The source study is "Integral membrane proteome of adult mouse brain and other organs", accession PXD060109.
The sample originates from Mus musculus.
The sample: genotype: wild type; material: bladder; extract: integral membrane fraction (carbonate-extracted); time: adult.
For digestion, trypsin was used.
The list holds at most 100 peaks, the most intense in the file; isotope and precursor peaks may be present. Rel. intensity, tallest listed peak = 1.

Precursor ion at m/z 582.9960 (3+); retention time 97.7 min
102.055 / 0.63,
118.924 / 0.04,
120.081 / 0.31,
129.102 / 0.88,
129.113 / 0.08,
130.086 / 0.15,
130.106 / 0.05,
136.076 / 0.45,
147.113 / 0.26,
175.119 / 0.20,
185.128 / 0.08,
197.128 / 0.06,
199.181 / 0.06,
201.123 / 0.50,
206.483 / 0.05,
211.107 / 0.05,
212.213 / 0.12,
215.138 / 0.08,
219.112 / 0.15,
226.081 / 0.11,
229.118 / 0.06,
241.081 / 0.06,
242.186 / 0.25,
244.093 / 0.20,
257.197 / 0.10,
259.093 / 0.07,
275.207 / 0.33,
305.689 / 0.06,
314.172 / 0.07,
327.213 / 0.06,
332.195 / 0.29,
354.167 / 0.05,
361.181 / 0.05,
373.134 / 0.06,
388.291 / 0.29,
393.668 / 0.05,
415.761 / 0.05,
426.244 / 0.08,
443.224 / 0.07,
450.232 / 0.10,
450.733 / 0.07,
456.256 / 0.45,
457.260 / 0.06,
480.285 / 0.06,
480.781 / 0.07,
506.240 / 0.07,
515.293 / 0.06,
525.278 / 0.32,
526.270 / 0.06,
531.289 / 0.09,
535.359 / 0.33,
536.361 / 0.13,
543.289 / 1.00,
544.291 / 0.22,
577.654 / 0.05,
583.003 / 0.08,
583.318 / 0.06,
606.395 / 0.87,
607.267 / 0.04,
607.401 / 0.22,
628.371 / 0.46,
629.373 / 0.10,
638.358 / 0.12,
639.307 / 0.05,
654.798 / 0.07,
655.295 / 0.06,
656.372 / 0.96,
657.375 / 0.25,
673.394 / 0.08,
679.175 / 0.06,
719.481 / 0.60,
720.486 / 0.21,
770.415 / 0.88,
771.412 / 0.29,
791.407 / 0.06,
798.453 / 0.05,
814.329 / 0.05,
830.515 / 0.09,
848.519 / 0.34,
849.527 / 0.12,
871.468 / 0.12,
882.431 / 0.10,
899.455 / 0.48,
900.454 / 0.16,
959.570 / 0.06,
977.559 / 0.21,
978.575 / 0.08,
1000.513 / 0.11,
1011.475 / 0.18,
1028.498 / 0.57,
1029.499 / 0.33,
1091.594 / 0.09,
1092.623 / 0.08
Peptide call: [Carbamidomethyl]-RIESLNEEIAFLKK [70%]; or other [30%]
Measured neutral mass: 1745.966 Da
Peak assignments:
543.289 b4
656.372 b5
129.102 y1-H2O
770.415 b6
606.395 y5
102.055 imm(E)
719.481 y6
1028.498 b8
201.123 int. SL
899.455 b7
456.256 b3
848.519 y7
535.359 y4
275.207 y2
1029.499 b8 isotope
525.278 b4-H2O
120.081 imm(F)
332.195 int. IAF
388.291 y3
771.412 b6 isotope
147.113 y1
657.375 b5 isotope
242.186 int. LK
544.291 b4 isotope
607.401 y5 isotope
977.559 y8
720.486 y6 isotope
244.093 int. NE
1011.475 b8-NH3
900.454 b7 isotope
219.112 int. AF
130.086 y1-NH3
536.361 y4 isotope
849.527 y7 isotope
638.358 b5-H2O
226.081 int. NE-H2O
257.197 y2-H2O
882.431 b7-NH3
450.232 b7 2+
830.515 y7-H2O
185.128 int. IA
129.113 imm(R)
259.093 int. EE
314.172 int. EIA
450.733 b7 2+ isotope
506.240 b8-NH3 2+
373.134 int. NEE
515.293 a4
327.213 b2
480.285 y8-H2O 2+
241.081 int. EE-H2O
457.260 b3 isotope
415.761 y7-H2O 2+
130.106 y1-H2O isotope